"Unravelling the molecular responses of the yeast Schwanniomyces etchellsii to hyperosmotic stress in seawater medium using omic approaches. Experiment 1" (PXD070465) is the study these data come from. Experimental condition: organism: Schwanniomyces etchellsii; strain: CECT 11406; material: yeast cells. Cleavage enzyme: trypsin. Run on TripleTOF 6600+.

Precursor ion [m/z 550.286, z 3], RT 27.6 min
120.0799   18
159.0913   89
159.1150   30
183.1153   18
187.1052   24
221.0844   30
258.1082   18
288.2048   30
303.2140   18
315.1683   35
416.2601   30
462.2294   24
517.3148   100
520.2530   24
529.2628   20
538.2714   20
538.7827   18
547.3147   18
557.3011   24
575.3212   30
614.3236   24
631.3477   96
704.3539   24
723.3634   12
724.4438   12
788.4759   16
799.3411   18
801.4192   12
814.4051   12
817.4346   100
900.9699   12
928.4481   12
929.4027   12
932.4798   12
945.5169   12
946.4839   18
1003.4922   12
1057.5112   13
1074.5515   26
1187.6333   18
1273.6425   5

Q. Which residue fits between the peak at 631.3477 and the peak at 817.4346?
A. Peak-to-peak difference 186.0869; matches tryptophan (W), residue mass 186.0793.

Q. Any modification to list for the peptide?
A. No modifications to list.

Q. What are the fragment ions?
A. y(2) +LR 288.2048, y(3) +Q 416.2601, y(4) +T 517.3148, y(5) +N 631.3477, y(6) +W 817.4346, y(8) +EQ 1074.5515, y(9) +I 1187.6333, b(2) +SV 187.1052, b(3) +Q 315.1683, b(4) +F 462.2294, b(5) +I 575.3212, b(6) +E 704.3539, y(5)-17 614.3236, y(7)-17 928.4481, y(8)-17 1057.5112, y(8)-17^2 529.2628, y(11)-17^2 723.3634, b(5)-18 557.3011, b(7)-18 814.4051, a(2) 159.1150, EQ internal 258.1082, imm(F) 120.0799, imm(W) 159.0913

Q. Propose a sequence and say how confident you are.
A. SVQFIEQWNTQLR (confidence 0.99)